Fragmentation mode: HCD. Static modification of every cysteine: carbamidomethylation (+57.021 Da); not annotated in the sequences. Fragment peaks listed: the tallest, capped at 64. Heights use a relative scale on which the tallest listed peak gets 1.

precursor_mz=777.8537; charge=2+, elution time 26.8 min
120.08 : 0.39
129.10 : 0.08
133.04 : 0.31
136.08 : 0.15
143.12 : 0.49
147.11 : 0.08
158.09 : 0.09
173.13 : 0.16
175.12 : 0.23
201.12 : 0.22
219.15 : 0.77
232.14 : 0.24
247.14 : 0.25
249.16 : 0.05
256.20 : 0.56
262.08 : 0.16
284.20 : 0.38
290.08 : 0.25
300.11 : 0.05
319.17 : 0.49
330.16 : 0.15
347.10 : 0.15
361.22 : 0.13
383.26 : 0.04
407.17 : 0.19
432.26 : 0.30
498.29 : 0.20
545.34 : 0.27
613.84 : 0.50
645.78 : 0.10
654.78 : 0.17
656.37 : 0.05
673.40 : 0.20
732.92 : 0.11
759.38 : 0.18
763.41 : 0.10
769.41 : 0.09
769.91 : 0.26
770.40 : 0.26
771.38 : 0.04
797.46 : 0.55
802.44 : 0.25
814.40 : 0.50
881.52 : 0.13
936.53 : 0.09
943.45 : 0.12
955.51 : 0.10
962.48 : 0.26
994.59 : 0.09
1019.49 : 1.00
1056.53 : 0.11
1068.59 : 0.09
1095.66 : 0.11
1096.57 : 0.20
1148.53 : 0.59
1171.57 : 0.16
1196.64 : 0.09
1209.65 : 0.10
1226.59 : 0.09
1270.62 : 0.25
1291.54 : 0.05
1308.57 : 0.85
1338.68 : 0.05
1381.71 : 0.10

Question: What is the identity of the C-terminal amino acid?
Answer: Residue: arginine (R).

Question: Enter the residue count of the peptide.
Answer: Residues: 13.

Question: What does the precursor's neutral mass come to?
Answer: Take the m/z, subtract 1.00728, multiply what remains by 2, and you get 1553.693 Da.

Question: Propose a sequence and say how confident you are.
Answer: FVCEGCEQLLSGR
Conf.: 0.99

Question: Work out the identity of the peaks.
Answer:
y1 +R 175.12
y2 +G 232.14
y3 +S 319.17
y4 +L 432.26
y5 +L 545.34
y6 +Q 673.40
y7 +E 802.44
y8 +C 962.48
y9 +G 1019.49
y10 +E 1148.53
y11 +C 1308.57
y11++ 654.78
b2 +FV 247.14
b3 +C 407.17
y1-NH3 158.09
y6-NH3 656.37
y11-NH3 1291.54
y11-H2O++ 645.78
a2 219.15
int. LS-CO 173.13
int. LS 201.12
int. CE-CO 262.08
int. CE 290.08
int. CEG 347.10
imm. F 120.08
imm. C(cam) 133.04

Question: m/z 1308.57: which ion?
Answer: You are looking at y11 at m/z 1308.57, which corresponds to the last 11 residues (CEGCEQLLSGR), charge 1+.

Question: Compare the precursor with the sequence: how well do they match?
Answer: The m/z should be 777.8556 in theory, so the error is -2.4 ppm.

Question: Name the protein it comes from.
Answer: LIM and cysteine-rich domains protein 1 (LMCD1, Q9NZU5), residues 333 to 345.

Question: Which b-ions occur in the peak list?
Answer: b2 and b3.